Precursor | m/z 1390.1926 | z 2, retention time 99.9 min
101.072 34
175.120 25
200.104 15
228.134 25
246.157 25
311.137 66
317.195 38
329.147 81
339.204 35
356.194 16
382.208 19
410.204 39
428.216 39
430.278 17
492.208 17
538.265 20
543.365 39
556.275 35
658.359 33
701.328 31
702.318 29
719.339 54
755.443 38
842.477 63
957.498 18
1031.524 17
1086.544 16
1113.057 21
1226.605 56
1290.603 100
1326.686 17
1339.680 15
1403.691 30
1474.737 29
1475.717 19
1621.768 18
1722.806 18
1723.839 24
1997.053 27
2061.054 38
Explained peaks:
y12	1290.603
b3	329.147
b3-H2O	311.137
y8	842.477
y12-CH4SO	1226.605
b6	719.339
y5	543.365
b4	428.216
b4-H2O	410.204
y7	755.443
y19	2061.054
y3	317.195
internal PLQ	339.204
b5	556.275
imm(Q)	101.072
internal PLQTFA	658.359
b6-H2O	701.328
y13	1403.691
y14	1474.737
b6-NH3	702.318
y19-CH4SO	1997.053
y1	175.120
internal QV	228.134
y2	246.157
b5-H2O	538.265
y9	957.498
y4	430.278
internal QVQ	356.194
y10	1086.544
internal AQ	200.104
Rank 1: EAQVQYPLQTFAIGM(+15.99)EDSPDLLAAR
Confidence: 99%
Modifications: oxidation on M15 | Monoisotopic mass: 2778.3534 Da | Mass error: +6.2 ppm | Cleavages seen: 16 of 24 | Residues whose order the peaks leave open: E1-Q3, P7-F11, G14-M15, P19-D20

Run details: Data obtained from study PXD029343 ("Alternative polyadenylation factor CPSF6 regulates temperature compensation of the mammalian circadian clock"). Origin (species): Homo sapiens. Sample conditions: strain: U-2 OS; material: cells. Digestion: trypsin. Peptides were fragmented with HCD and the spectra were recorded on Q Exactive HF.